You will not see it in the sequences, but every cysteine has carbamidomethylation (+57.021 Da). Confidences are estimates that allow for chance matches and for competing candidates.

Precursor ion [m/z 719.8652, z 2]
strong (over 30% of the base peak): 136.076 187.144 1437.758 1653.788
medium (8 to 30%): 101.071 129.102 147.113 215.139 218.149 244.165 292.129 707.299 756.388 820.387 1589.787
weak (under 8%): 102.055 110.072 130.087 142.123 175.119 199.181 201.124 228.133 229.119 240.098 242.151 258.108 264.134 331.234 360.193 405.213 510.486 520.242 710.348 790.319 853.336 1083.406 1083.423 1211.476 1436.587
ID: TIQYLIGSGM[Oxidation]DPK
Confidence in the match: 0.90
PTMs: oxidation on M10 | Monoisotopic mass: 1437.7174 Da | Share of listed intensity explained: 50% | Cleavages seen: 5 of 12 | Precursor neutral mass: 1437.716 Da | Residues the ladder does not order: T1-I2, Q3-L5, G7-D11
Peaks accounted for: imm. Q = 101.071, y1-H2O+ = 129.102, y1-NH3+ = 130.087, imm. Y = 136.076, y1+ = 147.113, a2+ = 187.144, b2+ = 215.139, y2+ = 244.165, int IQY = 405.213, y7+ = 707.299, y8-CH4SO+ = 756.388, y8+ = 820.387

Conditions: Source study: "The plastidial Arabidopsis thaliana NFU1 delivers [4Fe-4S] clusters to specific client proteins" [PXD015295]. Taxonomy: Arabidopsis thaliana. The sample: material: seedlings; time: 14 days; extract: anti-GFP co-immunoprecipitate. The sample was digested using trypsin. Measurements were performed with Q Exactive as the instrument. Note that fragments of known charge are reported as if singly charged.